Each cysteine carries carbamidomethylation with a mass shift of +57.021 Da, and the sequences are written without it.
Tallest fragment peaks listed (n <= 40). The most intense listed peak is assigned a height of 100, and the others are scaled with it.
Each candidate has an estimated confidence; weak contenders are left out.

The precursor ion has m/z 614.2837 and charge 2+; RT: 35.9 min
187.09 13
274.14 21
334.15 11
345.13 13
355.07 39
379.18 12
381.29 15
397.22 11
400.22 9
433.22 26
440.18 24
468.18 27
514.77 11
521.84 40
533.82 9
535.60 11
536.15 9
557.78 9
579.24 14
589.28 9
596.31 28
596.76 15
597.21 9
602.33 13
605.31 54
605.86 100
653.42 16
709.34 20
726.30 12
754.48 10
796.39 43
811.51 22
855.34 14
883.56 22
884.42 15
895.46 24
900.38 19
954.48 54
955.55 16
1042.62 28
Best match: LCAETGQSSFK
Confidence: near certain
Molecular formula: C51H82N14O19S | Precursor error: -5.9 ppm | Share of listed intensity explained: 36% | Bond coverage: 8 of 10 | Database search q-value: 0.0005 | Protein match: Amino acid transporter transmembrane domain-containing protein (AB1Y20_002948, A0AB34JAI7) | Residues: 144-154 | Observed mass: 1226.553 Da | Residues whose order the peaks leave open: S9-K11
Interpreted peaks:
| m/z | ion |
|---|---|
| 274.14 | b2 |
| 345.13 | b3 |
| 381.29 | y3 |
| 468.18 | y4 |
| 557.78 | y10++ |
| 579.24 | y5-NH3 |
| 596.31 | y5 |
| 605.31 | prec-H2O++ |
| 653.42 | y6 |
| 754.48 | y7 |
| 883.56 | y8 |
| 884.42 | y8 isotope |
| 954.48 | y9 |
| 955.55 | y9 isotope |

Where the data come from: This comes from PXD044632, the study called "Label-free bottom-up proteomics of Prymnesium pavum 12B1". The sample analysed here came from Prymnesium parvum. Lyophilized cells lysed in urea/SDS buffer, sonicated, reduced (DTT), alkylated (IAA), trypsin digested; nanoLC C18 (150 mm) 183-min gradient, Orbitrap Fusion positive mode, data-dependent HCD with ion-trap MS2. Experimental condition: strain: 12B1; material: lyophilized cell pellet; extract: tryptic peptides (urea/SDS lysate). Protease for the digest: trypsin. Instrument: Orbitrap Fusion; fragmentation: CID. Fragments were measured at unit resolution, so match them within 0.5 m/z.